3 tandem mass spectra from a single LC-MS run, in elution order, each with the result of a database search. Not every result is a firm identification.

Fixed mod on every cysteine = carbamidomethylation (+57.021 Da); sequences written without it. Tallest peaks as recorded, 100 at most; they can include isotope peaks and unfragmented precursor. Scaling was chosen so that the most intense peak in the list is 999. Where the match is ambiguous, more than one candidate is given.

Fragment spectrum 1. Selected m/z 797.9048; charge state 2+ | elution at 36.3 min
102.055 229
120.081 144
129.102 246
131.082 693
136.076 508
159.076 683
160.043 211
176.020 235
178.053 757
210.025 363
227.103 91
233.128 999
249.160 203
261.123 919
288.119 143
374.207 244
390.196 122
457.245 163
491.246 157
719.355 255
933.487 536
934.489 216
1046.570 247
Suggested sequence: SAEPYITIDLTNEK with an M+1 precursor - 99%
Calculated mass: 1592.7934 Da
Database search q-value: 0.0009
Protein: VWFD domain-containing protein (BOX15_Mlig026350g1, A0A267GUZ7)
Organism: Macrostomum lignano
Peak labels: 390.20 y3+ +NEK, 491.25 y4+ +T, 719.36 y6+ +DL, 933.49 y8+ +TI, 1046.57 y9+ +I, 159.08 b2+ +SA, 288.12 b3+ +E, 129.10 y1-H2O+, 131.08 a2+, 227.10 int. EP, 233.13 int. PY-CO, 261.12 int. PY, 374.21 int. PYI, 102.06 immonium E, 136.08 immonium Y, 934.49 y8+ iso1

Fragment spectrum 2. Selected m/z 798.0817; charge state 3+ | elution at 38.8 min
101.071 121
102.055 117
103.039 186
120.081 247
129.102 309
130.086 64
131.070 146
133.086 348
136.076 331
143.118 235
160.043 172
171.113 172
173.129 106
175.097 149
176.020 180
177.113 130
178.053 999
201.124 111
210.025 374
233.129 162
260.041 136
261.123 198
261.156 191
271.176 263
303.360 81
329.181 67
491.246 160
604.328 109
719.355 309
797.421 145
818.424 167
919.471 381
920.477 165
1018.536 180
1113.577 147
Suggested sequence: AGGIELSKIDEPYVTVDLTEGGK with an M+1 precursor - 90%
Calculated mass: 2390.2217 Da
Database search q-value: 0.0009
Protein: VWFD domain-containing protein (BOX15_Mlig026350g1, A0A267GUZ7)
Organism: Macrostomum lignano
Peak labels: 261.16 y3+ +GGK, 491.25 y5+ +TE, 604.33 y6+ +L, 719.36 y7+ +D, 818.42 y8+ +V, 919.47 y9+ +T, 1018.54 y10+ +V, 1113.58 b11+, 129.10 y1-H2O+, 130.09 y1-NH3+, 101.07 a2+, 102.06 immonium E, 136.08 immonium Y, 920.48 y9+ iso1

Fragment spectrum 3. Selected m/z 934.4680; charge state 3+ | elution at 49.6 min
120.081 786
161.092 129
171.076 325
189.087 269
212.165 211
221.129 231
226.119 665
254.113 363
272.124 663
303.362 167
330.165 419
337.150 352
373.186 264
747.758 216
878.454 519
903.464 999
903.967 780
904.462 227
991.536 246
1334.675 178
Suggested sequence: TSTFSELVEPQFVDDIISATCRVGK with an M+2 precursor - 60%
Peak labels: 878.45 y8+, 991.54 y9+ +I, 1334.68 y12+ +DDI, 903.46 y16++, 189.09 b2+ +TS, 171.08 b2-H2O+, 272.12 b3-H2O+, 161.09 a2+, 226.12 int. PQ, 330.17 int. SEL, 373.19 int. PQF, 120.08 immonium F, 903.97 y16++ iso1, 904.46 y16++ iso2

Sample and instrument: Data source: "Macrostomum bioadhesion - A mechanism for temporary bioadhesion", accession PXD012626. The sample originates from Macrostomum lignano. Conditions of this sample: strain: DV1; material: adhesive footprints. The protein sample was treated with trypsin for digestion. Mass spectrometer Q Exactive, fragmentation HCD.